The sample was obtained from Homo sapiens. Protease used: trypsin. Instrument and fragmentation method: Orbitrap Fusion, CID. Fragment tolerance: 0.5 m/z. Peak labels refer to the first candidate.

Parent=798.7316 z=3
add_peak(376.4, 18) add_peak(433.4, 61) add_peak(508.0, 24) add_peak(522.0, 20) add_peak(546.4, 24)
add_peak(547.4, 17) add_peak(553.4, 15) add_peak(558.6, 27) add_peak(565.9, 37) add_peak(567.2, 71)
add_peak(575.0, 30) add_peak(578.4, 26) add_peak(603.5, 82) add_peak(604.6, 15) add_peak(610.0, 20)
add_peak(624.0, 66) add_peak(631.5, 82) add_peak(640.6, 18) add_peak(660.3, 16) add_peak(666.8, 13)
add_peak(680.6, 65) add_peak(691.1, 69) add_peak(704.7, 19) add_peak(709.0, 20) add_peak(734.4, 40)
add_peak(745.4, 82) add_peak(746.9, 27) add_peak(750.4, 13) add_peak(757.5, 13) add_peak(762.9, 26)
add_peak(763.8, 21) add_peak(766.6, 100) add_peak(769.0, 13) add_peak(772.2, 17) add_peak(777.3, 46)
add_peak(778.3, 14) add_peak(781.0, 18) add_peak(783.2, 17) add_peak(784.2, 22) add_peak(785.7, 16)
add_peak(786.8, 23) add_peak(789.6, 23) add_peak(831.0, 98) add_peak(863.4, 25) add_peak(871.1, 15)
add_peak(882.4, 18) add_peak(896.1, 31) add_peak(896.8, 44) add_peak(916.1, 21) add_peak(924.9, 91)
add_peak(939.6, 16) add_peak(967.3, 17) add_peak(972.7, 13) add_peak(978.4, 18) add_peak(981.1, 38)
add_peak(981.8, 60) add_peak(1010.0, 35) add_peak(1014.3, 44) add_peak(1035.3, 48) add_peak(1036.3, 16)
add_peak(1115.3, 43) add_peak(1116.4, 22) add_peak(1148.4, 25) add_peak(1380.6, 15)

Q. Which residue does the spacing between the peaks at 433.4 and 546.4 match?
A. Observed difference: 113.0. Matching residue: leucine or isoleucine (L/I). Residue mass: 113.1.

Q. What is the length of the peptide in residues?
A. It contains 17 residues.

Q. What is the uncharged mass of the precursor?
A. Applying (m/z − 1.00728) × 3 yields 2393.173 Da.

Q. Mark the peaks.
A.
y1 +K[TMT6plex]: 376.4
y2 +G: 433.4
y3 +L: 546.4
y4 +G: 603.5
y5 +M: 734.4
y6 +E: 863.4
y7 +D: 978.4
y9++ +LG: 575.0
y10++ +I: 631.5
b7++: 567.2
b8++ +I: 624.0
b9++ +L: 680.6
b10++ +G: 709.0
b11++ +D: 766.6
b12++ +E: 831.0
b13++ +M: 896.8
b14++ +G: 924.9
b15++ +L: 981.8
b11-H2O++: 757.5
b14-H2O++: 916.1
y4 iso1: 604.6

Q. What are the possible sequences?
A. [TMT6plex]-FHC[Carbamidomethyl]QNGC[Carbamidomethyl]ILGDEMGLGK[TMT6plex] (99%)

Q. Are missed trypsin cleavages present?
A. None present.